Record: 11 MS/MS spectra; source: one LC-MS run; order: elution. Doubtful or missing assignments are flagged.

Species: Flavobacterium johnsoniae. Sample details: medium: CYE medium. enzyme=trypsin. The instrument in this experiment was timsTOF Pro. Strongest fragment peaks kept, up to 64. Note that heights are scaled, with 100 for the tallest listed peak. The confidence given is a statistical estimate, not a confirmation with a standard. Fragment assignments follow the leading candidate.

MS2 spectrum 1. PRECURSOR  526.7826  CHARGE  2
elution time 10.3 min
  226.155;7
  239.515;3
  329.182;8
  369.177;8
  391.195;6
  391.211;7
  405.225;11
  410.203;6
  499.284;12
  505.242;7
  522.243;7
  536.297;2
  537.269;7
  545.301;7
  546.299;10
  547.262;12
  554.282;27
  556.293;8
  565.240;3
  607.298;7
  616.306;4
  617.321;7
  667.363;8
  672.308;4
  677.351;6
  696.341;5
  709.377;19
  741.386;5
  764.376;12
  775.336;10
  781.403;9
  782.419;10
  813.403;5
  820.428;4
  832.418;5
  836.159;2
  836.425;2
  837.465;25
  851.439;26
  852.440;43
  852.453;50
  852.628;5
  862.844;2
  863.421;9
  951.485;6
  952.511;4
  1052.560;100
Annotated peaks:
mz,ion
369.177,b4-NH3
391.211,y6^2
499.284,b5
554.282,y4
667.363,y5
764.376,y6-NH3
781.403,y6
852.440,y7
1052.560,precursor
Call: SIANIQHNR
How sure: 99%
Order not fixed by the main ion series: S1-I2, Q6-R9

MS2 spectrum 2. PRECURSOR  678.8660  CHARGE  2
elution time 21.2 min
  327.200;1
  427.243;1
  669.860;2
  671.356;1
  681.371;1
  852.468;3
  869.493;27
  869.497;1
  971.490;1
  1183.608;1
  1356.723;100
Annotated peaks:
mz,ion
669.860,precursor-H2O^2
852.468,y7-NH3
869.493,y7
1356.723,precursor
Call: TALSDPAIRQER
How sure: 60%
Alternatives: anything else (prob. 40%)

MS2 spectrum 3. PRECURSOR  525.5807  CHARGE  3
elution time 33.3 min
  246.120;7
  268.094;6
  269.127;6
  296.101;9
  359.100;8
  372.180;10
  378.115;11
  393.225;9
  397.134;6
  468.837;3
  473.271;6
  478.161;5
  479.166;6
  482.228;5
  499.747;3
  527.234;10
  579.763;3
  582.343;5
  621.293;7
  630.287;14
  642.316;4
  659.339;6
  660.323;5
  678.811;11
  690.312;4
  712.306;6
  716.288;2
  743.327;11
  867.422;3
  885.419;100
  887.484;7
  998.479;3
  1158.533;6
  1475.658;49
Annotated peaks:
mz,ion
393.225,y3
478.161,internal TDTC(cam)
499.747,y8^2
527.234,b9^2
579.763,y9^2
621.293,y10-H2O^2
630.287,y10^2
659.339,y5
678.811,y11-H2O^2
690.312,b6
867.422,y7-H2O
885.419,y7
1158.533,y9
1475.658,y12
Call: VTDTC(cam)IPEHEAFR
How sure: 99%
Order not fixed by the main ion series: T2-D3, P7-E8, A11-R13

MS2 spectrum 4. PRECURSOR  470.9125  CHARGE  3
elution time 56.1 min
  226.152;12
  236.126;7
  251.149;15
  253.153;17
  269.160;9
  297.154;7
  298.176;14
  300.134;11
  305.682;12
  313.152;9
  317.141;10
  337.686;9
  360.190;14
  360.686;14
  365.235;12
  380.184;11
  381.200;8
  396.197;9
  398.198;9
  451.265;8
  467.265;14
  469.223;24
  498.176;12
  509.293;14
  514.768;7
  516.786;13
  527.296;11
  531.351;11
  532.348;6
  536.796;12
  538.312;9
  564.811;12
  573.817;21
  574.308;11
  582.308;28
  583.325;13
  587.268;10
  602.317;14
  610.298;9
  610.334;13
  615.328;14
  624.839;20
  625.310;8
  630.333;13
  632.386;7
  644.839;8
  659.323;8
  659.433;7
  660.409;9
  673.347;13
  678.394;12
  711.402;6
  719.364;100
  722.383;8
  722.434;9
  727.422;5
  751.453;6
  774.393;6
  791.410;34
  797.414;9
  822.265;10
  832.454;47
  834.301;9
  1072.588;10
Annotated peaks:
mz,ion
360.190,y5^2
451.265,internal TVLH
469.223,y3
516.786,y8^2
527.296,internal LHLY
564.811,y10-H2O^2
573.817,y10^2
582.308,y4
615.328,y11-H2O^2
719.364,y5
832.454,y6
Call: YTGGTVLHLYMR
How sure: 99%
Order not fixed by the main ion series: Y1-T2, T5-V6, Y10-R12

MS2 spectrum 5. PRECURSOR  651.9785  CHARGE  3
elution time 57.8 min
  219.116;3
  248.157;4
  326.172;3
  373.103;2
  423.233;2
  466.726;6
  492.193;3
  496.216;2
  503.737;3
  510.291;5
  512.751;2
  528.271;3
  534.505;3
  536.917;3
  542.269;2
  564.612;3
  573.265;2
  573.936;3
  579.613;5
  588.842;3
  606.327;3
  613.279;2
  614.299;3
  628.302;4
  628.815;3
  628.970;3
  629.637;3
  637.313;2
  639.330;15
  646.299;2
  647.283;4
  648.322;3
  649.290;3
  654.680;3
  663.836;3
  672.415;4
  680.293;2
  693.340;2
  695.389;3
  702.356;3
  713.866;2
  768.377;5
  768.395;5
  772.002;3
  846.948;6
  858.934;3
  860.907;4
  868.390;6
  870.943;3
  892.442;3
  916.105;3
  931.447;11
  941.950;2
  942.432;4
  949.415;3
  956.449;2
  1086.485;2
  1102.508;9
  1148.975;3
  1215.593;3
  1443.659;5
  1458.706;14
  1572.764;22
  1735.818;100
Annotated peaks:
mz,ion
219.116,b2
248.157,y2
496.216,b4
503.737,b9-NH3^2
510.291,y4
628.302,y15^3
639.330,y5
646.299,precursor-NH3^3
649.290,b11-H2O^2
663.836,y11-NH3^2
768.377,y6
931.447,y7
941.950,y15^2
1102.508,y9
1215.593,y10
1458.706,y12
1572.764,y13
1735.818,y14
Call: AFYNDKLGNYEEYVTK
How sure: 99%
Order not fixed by the main ion series: D5-K6, G8-N9, Y13-V14, T15-K16

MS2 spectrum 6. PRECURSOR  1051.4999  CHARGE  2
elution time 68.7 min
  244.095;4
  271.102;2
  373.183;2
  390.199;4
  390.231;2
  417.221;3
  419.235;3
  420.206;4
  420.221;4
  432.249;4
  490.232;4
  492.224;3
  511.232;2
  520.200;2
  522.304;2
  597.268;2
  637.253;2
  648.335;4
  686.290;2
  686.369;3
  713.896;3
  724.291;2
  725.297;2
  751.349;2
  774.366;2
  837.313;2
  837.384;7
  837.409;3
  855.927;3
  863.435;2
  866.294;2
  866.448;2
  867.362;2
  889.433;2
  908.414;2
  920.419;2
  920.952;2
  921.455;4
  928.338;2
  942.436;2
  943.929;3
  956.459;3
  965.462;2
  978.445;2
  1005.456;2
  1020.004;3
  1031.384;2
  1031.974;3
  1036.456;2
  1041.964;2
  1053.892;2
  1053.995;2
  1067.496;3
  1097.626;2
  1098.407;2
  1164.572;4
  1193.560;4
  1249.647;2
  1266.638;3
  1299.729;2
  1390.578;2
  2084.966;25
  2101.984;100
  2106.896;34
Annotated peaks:
mz,ion
390.231,y4
490.232,b5
637.253,b6
724.291,b7
837.384,b8
837.409,y8
920.419,b9-H2O
920.952,y17^2
921.455,y17^2 isotope
965.462,y9
1164.572,y11
2101.984,precursor
Call: FGGEVM(ox)SLTQAQNDAFGVSK
How sure: 90%
Order not fixed by the main ion series: F1-G3, E4-V5, Q10-A11, N13-F16, G17-K20

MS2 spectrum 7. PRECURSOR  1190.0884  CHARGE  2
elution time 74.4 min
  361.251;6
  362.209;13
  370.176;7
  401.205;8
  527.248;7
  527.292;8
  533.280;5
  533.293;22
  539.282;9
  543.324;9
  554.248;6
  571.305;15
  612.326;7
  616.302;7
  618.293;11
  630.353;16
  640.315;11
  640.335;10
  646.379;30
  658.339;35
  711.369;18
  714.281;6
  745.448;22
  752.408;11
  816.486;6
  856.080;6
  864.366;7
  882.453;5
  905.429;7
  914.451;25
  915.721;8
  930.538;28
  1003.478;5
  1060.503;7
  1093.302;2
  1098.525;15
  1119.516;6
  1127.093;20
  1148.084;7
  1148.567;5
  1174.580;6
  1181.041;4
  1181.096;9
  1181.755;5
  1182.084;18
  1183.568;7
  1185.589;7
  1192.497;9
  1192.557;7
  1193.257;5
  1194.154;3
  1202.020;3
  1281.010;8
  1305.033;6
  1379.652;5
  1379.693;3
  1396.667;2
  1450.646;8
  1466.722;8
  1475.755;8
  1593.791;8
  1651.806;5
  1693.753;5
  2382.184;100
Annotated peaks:
mz,ion
361.251,y3
401.205,b4
533.293,y5
571.305,b6
640.335,b7-H2O
646.379,y6
658.339,b7
711.369,b8-H2O
745.448,y7
816.486,y8
914.451,b10
930.538,y9
1098.525,b12-H2O
1181.096,precursor-H2O^2
1593.791,y15
Call: ALSEGLSAGQSDADFNAVLGDTIK
How sure: 90%
Order not fixed by the main ion series: A1-E4, G5-L6, A8-G9, S11-F15, G20-D21, T22-K24

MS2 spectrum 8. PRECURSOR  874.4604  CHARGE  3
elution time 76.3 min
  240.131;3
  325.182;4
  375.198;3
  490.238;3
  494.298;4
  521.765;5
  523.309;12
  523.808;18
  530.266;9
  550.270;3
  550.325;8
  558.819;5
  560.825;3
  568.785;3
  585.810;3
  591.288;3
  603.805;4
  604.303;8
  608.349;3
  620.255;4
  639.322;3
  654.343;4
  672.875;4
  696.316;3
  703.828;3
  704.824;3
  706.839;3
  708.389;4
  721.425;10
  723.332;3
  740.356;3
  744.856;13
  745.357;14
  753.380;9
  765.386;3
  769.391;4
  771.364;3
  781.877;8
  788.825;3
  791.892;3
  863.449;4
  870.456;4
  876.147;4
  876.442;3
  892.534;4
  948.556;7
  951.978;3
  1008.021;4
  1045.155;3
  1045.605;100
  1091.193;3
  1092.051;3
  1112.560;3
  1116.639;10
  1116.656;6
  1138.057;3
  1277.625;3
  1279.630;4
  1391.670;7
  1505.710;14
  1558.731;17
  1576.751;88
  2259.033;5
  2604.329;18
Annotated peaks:
mz,ion
494.298,y4
523.309,y10^2
530.266,b11^2
558.819,y11^2
603.805,b12^2
608.349,y5
639.322,b13^2
672.875,y13^2
708.389,y14^2
721.425,y6
744.856,b15-NH3^2
745.357,b15-NH3^2 isotope
948.556,y9
1045.605,y10
1116.639,y11
1138.057,b23^2
1277.625,b13
1391.670,b14
1505.710,b15
1558.731,b16-H2O
1576.751,b16
Call: MEAVRGGSASIFANNAPGGIINFISK
How sure: 90%
Order not fixed by the main ion series: M1-I11, G18-I20, I24-K26

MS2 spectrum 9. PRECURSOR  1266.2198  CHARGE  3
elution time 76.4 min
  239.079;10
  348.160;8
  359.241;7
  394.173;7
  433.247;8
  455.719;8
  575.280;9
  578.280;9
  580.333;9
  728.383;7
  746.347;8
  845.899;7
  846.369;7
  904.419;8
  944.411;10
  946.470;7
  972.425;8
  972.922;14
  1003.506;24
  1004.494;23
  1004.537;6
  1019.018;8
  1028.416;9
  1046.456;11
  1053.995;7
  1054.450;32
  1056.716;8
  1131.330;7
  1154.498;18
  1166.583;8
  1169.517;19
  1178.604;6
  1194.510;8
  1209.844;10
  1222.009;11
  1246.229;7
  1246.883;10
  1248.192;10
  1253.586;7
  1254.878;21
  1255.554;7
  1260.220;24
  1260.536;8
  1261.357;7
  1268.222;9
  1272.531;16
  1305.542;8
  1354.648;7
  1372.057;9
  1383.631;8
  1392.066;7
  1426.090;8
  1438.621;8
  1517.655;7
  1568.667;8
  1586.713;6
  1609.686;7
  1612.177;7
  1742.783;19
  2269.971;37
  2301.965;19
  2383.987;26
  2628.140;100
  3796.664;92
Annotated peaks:
mz,ion
348.160,b3
359.241,y3
575.280,b5
746.347,b7-NH3
946.470,y8
972.425,y19^2
972.922,y19^2 isotope
1003.506,y9
1166.583,y10
1169.517,b10
1253.586,y11
1260.220,precursor-H2O^3
1260.536,precursor-NH3^3
1305.542,y24-H2O^2
1354.648,y12
1517.655,y27^2
1742.783,y16
2269.971,y21
2383.987,y22
2628.140,y24
3796.664,precursor
Call: VM(ox)TINSTYDQPFNYYGGSGTDDTSYGGYFGYALR
How sure: 90%
Order not fixed by the main ion series: V1-T3, I4-N5, S6-T7, Y8-Q10, P11-F12, G16-S18, G19-D22, G27-Y31, A32-R34

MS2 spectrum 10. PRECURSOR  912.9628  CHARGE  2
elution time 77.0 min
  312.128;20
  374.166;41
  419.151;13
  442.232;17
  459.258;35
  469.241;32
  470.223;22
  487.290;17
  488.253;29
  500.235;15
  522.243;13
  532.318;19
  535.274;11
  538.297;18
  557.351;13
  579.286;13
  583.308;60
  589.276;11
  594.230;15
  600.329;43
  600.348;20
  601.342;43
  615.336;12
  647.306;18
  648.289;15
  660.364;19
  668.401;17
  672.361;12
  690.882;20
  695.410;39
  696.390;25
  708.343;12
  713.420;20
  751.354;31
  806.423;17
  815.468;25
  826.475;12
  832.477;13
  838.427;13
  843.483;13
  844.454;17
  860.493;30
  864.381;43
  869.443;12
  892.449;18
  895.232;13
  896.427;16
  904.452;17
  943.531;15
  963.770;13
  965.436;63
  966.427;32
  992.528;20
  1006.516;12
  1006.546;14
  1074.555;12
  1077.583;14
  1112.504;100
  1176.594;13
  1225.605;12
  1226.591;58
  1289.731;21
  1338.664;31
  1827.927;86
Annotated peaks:
mz,ion
374.166,b4
469.241,b5-H2O
470.223,b5-NH3
583.308,b6-NH3
600.329,b6
695.410,b7-H2O
696.390,b7-NH3
713.420,b7
860.493,b8
864.381,y7
904.452,precursor-NH3^2
943.531,b9-H2O
965.436,y8
1112.504,y9
1225.605,y10
1338.664,y11
Call: NTTGLLLFTNDTDMIR
How sure: 90%
Order not fixed by the main ion series: N1-G4, N10-R16

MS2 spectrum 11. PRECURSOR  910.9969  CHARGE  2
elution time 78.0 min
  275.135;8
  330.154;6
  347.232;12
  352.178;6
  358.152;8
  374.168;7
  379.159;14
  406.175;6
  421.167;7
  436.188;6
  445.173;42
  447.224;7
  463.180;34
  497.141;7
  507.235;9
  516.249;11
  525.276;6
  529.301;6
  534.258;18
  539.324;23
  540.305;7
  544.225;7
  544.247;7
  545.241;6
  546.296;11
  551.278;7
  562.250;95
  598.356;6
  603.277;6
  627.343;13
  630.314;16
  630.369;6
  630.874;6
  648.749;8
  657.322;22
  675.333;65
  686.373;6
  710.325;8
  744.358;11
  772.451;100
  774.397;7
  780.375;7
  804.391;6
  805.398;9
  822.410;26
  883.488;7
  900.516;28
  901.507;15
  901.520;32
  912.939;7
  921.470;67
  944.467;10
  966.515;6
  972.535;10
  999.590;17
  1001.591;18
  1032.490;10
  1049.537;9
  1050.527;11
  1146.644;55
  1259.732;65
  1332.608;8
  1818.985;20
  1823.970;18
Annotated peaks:
mz,ion
347.232,y3
445.173,b4-H2O
463.180,b4
534.258,a5
544.247,b5-H2O
562.250,b5
630.369,y11^2
630.874,y11^2 isotope
657.322,b6-H2O
675.333,b6
772.451,y7
804.391,b7-H2O
822.410,b7
883.488,y8-NH3
900.516,y8
901.520,y8 isotope
921.470,b8
999.590,y9
1032.490,b9-NH3
1049.537,b9
1146.644,y10
1259.732,y11
Call: EFDAVLFVQPNTIISK
How sure: 90%
Order not fixed by the main ion series: E1-A4, P10-I13, I14-K16